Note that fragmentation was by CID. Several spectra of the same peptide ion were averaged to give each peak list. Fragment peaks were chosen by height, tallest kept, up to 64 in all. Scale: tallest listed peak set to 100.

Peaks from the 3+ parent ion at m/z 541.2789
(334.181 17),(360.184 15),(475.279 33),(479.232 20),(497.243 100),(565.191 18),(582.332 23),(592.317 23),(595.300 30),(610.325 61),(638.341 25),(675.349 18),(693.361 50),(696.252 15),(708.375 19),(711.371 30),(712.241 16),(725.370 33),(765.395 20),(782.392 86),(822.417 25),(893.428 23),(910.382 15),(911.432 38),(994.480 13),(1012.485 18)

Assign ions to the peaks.
475.279 y4; 638.341 y5; 725.370 y6; 782.392 y7; 911.432 y8; 1012.485 y9; 334.181 b3; 497.243 b4; 610.325 b5; 711.371 b6; 893.428 y8-H2O; 479.232 b4-H2O; 592.317 b5-H2O; 693.361 b6-H2O; 582.332 a5; 360.184 internal PVY

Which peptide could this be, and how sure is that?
{"HPVYITEGSYTNIK": "near certain"}